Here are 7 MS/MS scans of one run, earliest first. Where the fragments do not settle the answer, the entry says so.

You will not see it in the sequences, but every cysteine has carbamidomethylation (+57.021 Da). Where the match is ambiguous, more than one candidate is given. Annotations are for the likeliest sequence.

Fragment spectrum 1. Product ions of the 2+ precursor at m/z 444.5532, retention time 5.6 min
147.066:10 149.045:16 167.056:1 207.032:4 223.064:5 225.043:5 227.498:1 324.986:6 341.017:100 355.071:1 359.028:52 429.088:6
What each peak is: -
Putative IDs: unknown

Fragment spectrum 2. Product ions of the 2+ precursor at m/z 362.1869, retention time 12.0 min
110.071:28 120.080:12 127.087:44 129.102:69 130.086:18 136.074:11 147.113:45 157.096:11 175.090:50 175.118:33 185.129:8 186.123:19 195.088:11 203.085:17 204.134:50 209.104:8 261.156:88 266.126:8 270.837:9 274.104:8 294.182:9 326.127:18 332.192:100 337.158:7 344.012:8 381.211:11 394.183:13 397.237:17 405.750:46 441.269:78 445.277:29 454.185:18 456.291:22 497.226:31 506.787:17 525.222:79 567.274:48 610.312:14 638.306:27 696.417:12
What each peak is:
y1: 147.113
y2: 294.182
y3: 381.211
y5: 567.274
b2: 157.096
y1-NH3: 130.086
a2: 129.102
a3: 186.123
int GES: 274.104
imm(F): 120.080
Putative IDs:
#1 GVGESFK 50%

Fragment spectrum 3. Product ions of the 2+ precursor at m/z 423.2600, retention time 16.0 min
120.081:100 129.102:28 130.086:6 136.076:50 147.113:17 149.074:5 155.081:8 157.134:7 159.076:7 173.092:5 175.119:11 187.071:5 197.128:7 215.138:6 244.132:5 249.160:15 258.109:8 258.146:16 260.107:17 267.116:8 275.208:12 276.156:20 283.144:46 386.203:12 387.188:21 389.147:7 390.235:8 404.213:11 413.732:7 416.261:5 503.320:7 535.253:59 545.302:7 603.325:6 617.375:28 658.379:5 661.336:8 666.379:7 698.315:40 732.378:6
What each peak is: -
Putative IDs: no confident match

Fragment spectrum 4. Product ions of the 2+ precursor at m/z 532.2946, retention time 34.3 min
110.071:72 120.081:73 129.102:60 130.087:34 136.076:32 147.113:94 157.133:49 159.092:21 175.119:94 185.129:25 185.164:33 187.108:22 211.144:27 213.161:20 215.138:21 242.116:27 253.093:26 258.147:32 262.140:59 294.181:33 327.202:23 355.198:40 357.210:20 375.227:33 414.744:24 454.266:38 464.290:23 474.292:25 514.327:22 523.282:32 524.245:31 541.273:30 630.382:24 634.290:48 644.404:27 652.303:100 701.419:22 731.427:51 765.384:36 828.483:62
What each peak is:
y1: 147.113
y5: 630.382
y6: 701.419
y1-H2O: 129.102
y1-NH3: 130.087
prec-H2O^2+: 523.282
imm(F): 120.081
Putative IDs:
#1 QSFALEQLK 70%

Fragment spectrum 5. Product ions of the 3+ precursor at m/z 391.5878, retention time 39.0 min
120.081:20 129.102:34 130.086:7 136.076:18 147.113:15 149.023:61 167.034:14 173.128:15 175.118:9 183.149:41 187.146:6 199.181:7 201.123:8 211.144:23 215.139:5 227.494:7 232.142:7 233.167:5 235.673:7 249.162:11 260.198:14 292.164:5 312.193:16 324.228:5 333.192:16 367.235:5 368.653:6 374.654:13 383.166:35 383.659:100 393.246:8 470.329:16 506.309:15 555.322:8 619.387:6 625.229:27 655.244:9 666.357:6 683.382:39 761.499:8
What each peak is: -
Putative IDs: no peptide assigned

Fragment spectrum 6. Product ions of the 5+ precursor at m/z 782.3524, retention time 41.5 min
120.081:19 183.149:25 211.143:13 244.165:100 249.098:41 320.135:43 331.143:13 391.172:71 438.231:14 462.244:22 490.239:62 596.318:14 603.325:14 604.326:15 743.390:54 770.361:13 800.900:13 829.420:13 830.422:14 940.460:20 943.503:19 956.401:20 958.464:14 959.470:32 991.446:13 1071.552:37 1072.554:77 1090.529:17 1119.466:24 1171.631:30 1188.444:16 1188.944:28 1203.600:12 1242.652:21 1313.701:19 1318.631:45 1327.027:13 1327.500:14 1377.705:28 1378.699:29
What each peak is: -
Putative IDs: none found

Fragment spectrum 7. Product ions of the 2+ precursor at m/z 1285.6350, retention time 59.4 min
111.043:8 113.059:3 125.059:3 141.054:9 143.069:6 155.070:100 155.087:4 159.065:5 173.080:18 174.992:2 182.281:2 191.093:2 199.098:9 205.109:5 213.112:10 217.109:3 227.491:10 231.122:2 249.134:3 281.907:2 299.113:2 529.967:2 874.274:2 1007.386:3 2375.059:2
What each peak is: -
Putative IDs: unknown

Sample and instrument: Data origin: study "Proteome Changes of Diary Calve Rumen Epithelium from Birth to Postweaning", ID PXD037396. Species of origin: Bos taurus. Rumen epithelium ground in liquid nitrogen, lysed in urea buffer, reduced, alkylated, acetone precipitated, trypsin digested and C18 desalted. Label-free nanoLC-MS/MS on a C18 column with a Q Exactive HF, data-dependent top-40 HCD. Protease: trypsin. Spectra were recorded on Q Exactive HF using HCD fragmentation.